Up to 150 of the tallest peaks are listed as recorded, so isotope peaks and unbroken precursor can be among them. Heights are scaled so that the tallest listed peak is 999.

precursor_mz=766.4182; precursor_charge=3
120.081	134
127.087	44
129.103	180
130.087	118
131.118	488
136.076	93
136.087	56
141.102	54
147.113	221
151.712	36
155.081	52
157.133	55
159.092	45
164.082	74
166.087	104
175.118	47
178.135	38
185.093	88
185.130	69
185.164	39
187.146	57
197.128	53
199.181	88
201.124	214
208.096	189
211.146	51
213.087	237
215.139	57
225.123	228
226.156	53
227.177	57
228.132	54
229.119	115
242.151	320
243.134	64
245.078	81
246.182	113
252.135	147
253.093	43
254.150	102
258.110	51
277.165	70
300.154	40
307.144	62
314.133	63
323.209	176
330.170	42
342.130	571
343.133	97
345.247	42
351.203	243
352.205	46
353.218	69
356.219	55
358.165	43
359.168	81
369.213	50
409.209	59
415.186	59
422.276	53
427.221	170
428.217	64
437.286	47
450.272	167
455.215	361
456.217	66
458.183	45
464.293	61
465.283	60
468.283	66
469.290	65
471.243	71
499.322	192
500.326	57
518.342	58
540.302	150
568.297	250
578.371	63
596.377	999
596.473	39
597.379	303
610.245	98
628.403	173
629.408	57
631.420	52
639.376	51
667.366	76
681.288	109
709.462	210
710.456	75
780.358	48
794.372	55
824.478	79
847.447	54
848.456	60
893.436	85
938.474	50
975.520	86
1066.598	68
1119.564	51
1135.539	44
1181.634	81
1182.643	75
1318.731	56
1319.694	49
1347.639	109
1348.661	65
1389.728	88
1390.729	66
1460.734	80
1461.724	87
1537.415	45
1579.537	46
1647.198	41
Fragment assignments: y1 +K 147.113; y2 +V 246.182; y3 +V 345.247; y5 +PG 499.322; y6 +P 596.377; y7 +L 709.462; y8 +D 824.478; y10 +EL 1066.598; y11 +D 1181.634; y13 +AH 1389.728; b2 +IQ 242.151; y1-H2O 129.103; y1-NH3 130.087; b2-NH3 225.123; PPG internal 252.135; PGV internal 254.150; PDE internal 342.130; PPGV internal 351.203; PGVV internal 353.218; EIL internal 356.219; PPGVV internal 450.272; PDEI internal 455.215; DEIL internal 471.243; PDEIL internal 568.297; PDEILV internal 667.366; PDE internal M+1 343.133; PPGV internal M+1 352.205; PDEI internal M+1 456.217; y5 M+1 500.326; y6 M+1 597.379; y11 M+1 1182.643; y13 M+1 1390.729
Putative peptide: IQPDEILVAHDELDLPPGVVK - high, 99%
Calculated mass: 2296.2315 Da | Mass error: +0.6 ppm | Matched intensity: 47% | Cleavages seen: 11 of 20 | Protein match: Peptidyl-tRNA hydrolase (pth, B4EVR1) | Species: Proteus mirabilis | Observed mass: 2296.233 Da | Order not shown by the fragments: I1-Q2, P3-V8, A9-H10, E12-L13, P17-G18

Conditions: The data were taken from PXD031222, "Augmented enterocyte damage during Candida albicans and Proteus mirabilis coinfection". Species listed for the study: Candida albicans and Proteus mirabilis HI4320. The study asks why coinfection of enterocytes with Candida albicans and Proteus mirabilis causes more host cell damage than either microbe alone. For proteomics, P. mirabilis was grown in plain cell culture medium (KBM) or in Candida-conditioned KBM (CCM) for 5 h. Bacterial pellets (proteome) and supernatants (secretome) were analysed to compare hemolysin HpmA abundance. Pellets were bead-beaten in SDS lysis buffer; supernatants were concentrated on C4 SPE. Proteins were reduced, alkylated, acetone-precipitated and digested with trypsin/LysC. Nano-LC on a 50 cm C18 column, positive ESI, Q Exactive HF data-dependent Top15 HCD, label-free. Sample conditions: strain: HI4320; medium: KBM cell culture medium; treatment: none (unconditioned medium); time: 5 h. The enzyme used for digestion was trypsin. Spectrometer: Q Exactive HF.